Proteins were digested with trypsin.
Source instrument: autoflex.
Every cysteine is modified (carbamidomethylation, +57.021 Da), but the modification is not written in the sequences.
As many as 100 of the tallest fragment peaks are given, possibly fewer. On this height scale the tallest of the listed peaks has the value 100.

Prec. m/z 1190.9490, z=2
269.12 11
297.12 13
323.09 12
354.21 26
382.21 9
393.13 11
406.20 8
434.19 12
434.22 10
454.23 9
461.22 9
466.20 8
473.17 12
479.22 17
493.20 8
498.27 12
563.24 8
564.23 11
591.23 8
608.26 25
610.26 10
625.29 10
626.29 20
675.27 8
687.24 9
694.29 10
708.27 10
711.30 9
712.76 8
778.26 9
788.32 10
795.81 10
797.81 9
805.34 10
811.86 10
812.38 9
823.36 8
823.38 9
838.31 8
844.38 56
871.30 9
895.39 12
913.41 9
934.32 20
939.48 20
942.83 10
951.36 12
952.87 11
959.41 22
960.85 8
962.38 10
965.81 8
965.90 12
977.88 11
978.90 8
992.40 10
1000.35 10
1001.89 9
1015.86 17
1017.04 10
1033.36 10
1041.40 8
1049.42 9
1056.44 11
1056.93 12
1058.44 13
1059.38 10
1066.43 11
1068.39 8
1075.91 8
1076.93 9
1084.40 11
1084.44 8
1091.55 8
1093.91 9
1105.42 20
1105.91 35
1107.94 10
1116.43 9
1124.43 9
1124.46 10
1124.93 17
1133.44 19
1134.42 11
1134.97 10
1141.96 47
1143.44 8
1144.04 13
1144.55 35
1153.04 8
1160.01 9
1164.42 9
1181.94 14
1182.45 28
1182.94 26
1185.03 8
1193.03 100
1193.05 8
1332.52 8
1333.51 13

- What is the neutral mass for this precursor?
  Take the m/z, subtract 1.00728, multiply what remains by 2, and you get 2379.883 Da.

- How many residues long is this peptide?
  21 residues long.

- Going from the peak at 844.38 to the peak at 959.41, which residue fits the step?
  The gap is 115.03, which matches aspartate (D), residue mass 115.03.

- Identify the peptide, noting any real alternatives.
  NGPLNES(+79.97)QEDEEDSEHGTSLN 0.98

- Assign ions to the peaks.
  354.21 is a4, 382.21 is b4, 434.22 is y4, 454.23 is int. PLNE, 479.22 is b5-17, 608.26 is b6-17, 625.29 is b6, 844.38 is y8, 934.32 is y16-18^2, 951.36 is y17-98^2, 959.41 is y9, 1000.35 is y17^2, 1015.86 is b18-18^2, 1056.44 is y19-98^2, 1059.38 is b19-18^2, 1066.43 is b10-98, 1068.39 is b19^2, 1105.42 is y19^2, 1116.43 is b20-17^2, 1124.93 is b20^2, 1141.96 is p-98^2, 1164.42 is b10, 1181.94 is p-18^2, 1182.45 is p-17^2, 1332.52 is y12

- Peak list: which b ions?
  b4, b6, b10, b19 and b20.

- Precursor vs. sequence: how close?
  A theoretical m/z of 1190.9561 puts the error at -5.9 ppm.